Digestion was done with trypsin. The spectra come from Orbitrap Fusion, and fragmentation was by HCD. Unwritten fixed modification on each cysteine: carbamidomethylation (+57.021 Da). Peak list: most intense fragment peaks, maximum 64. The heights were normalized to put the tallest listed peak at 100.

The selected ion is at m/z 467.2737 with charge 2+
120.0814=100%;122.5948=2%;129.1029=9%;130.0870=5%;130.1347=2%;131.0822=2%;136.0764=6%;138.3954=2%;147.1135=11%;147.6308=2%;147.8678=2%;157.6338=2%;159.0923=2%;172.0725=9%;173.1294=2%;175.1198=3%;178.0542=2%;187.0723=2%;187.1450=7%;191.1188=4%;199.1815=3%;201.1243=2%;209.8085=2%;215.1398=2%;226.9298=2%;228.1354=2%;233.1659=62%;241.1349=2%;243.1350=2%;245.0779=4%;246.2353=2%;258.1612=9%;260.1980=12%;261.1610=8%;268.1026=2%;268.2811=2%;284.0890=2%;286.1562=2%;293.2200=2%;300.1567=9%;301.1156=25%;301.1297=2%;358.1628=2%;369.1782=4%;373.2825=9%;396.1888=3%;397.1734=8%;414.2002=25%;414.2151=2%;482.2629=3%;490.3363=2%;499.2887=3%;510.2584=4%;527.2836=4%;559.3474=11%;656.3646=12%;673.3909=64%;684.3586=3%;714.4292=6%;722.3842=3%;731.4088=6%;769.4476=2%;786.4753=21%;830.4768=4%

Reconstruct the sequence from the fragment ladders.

Precursor neutral mass is 932.533 Da (m/z 467.2737, charge state 2+).

We read the y series from the C-terminus, starting from water plus a proton (19.018):
y1 147.1135: +128.0957 = K
y2 260.1980: +113.0845 = L/I
y3 373.2825: +113.0845 = L/I
y ion 559.3474: +186.0649 = possibly W, or A + D, or E + G (order not shown)
y ion 673.3909: +114.0435 = N
y ion 786.4753: +113.0844 = L/I
Intact peptide (MH+) less the final y ion: 147.06 = F

So far the sequence reads FLN{186.0649}LLK, with masses in place of the unread parts. Read L as L or I.

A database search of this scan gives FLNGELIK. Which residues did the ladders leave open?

- GE: calculated 186.064, observed 186.0649
The peptide's calculated mass is 932.533 Da.

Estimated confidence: very high
Fragment matches:
mz,ion
147.1135,y1
260.1980,y2
373.2825,y3
559.3474,y5
673.3909,y6
786.4753,y7
261.1610,b2
129.1029,y1-H2O
130.0870,y1-NH3
656.3646,y6-NH3
769.4476,y7-NH3
414.2151,b4-H2O
233.1659,a2
172.0725,internal NG
187.0723,internal GE
215.1398,internal EL-CO
228.1354,internal LN
243.1350,internal EL
300.1567,internal GEL
301.1156,internal NGE
414.2002,internal LNGE
120.0814,F immonium